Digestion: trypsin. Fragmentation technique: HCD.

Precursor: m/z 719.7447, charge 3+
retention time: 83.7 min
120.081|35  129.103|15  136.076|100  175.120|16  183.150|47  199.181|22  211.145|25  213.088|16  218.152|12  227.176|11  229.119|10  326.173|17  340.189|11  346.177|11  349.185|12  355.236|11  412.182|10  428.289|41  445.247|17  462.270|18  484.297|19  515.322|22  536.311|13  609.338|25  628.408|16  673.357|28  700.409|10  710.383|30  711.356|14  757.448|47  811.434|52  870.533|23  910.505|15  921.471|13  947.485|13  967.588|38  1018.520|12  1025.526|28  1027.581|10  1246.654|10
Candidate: LLQPTFVLDYPIEISPLAK
Reliability: 99%
Other possibilities: nothing close
Modifications: none
Monoisotopic mass: 2156.2133 Da
Precursor mass error: -0.5 ppm
Bond coverage: 11 of 18
Precursor neutral mass: 2156.212 Da
Stretches of unproven order: P4-F6, V7-D9, P16-L17, A18-K19
Peak labels: 136.08 Imm-Y, 183.15 internal PI-CO, 757.45 y7, 428.29 y4, 967.59 y9, 120.08 Imm-F, 673.36 internal PTFVLD, 211.15 internal PI, 870.53 y8, 515.32 y5, 199.18 a2, 484.30 y9++, 445.25 internal PTFV, 628.41 y6, 129.10 y1-H2O, 536.31 b5-NH3, 218.15 y2, 346.18 internal PTF, 340.19 internal PIE, 355.24 b3, 227.18 b2, 1027.58 b9, 700.41 b6, 229.12 internal LD